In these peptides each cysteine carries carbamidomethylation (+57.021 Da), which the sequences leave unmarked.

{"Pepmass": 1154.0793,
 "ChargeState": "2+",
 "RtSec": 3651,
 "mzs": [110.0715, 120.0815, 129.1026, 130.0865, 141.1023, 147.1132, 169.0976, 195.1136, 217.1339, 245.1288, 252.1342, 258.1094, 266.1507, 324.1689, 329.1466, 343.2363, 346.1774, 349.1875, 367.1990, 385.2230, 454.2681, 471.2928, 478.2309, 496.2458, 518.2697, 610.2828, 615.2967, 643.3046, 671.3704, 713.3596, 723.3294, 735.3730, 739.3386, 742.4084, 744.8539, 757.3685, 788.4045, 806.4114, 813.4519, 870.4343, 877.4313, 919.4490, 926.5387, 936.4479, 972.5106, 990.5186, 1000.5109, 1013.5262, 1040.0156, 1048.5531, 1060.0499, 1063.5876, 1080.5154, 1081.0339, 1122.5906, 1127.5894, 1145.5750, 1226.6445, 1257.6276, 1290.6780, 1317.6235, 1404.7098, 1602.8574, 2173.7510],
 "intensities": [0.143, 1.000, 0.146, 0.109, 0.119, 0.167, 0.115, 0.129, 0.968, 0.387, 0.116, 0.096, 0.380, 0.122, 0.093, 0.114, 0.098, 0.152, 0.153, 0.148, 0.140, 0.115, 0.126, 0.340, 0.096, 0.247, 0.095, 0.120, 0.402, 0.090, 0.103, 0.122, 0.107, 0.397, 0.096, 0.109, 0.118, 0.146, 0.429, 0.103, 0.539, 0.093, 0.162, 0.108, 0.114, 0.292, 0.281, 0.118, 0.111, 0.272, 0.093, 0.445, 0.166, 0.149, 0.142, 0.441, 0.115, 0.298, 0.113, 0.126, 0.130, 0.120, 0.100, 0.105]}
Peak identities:
y1+ +K	147.1132
y6+	735.3730
y7+ +A	806.4114
y8+ +A	877.4313
y9+ +L	990.5186
y10+ +H	1127.5894
b2+ +FP	245.1288
b6+	643.3046
b11+	1317.6235
b19++	1081.0339
y1-H2O+	129.1026
y1-NH3+	130.0865
y3-CH4SO+	343.2363
y4-CH4SO+	471.2928
y4-NH3+	518.2697
y6-CH4SO+	671.3704
y7-CH4SO+	742.4084
y7-H2O+	788.4045
y8-CH4SO+	813.4519
y9-H2O+	972.5106
y10-CH4SO+	1063.5876
b3-H2O+	324.1689
b5-H2O+	496.2458
b7-H2O+	739.3386
a2+	217.1339
prec-NH3++	1145.5750
internal-PA-CO	141.1023
internal-PA	169.0976
internal-PP	195.1136
internal-EQ	258.1094
internal-PPA	266.1507
internal-AEQ	329.1466
internal-PPAT	367.1990
internal-PPATEN	610.2828
immonium H	110.0715
immonium F	120.0815
Best candidate: FPPATENFLYHLAAAEQM[Oxidation]LK (90%)
Modified residues: oxidation on M18; Chemical formula: C107H159N25O30S; Monoisotopic mass: 2306.1405 Da; Matched intensity: 71%; Neutral mass: 2306.144 Da

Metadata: The biological material was derived from Homo sapiens. Protein cleavage by trypsin. The experiment used HCD for fragmentation.